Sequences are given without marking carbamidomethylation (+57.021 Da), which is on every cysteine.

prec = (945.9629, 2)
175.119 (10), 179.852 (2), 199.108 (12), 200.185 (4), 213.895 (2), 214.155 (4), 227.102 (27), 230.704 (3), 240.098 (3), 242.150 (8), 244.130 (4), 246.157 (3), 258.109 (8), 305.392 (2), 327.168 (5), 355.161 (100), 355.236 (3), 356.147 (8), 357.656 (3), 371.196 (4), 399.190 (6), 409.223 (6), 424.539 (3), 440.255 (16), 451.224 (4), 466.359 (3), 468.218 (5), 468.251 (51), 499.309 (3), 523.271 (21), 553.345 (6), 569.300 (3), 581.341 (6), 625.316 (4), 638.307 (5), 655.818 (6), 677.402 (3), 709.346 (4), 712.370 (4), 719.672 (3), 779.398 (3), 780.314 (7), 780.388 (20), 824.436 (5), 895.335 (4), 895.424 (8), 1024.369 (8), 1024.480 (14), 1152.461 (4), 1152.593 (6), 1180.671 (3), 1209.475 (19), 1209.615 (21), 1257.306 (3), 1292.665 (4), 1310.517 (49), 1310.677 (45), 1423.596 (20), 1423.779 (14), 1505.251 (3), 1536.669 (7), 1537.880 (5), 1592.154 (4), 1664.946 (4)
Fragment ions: 175.119 -> y1 +R; 246.157 -> y2 +A; 409.223 -> y3 +Y; 523.271 -> y4 +N; 227.102 -> b2 +PE; 355.161 -> b3 +Q; 468.251 -> b4 +L; 451.224 -> b4-NH3; 199.108 -> a2; 327.168 -> a3; 440.255 -> a4; 258.109 -> int. DAA; 355.236 -> int. QLI; 371.196 -> int. EQL
Peptide candidates: {"PEQLITGKEDAAN(deam)NYAR": "85%", "something unlisted": "15%"}
PTMs: deamidation on N13
Elemental formula: C80H127N23O30
Calculated monoisotopic mass: 1889.9119 Da
Intensity explained: 41%
Bond coverage: 7 of 16
Neutral mass: 1889.911 Da
Stretches of unproven order: P1-E2, I5-N13

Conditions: The sample was prepared from Homo sapiens. Recorded for this sample: clinical group: histologically normal; time: adult; material: frontal cortex; extract: basic reversed-phase peptide fractionation; method: basic reversed-phase fractionation, LTQ Orbitrap Elite; fraction: 14. Fragmentation was done with HCD.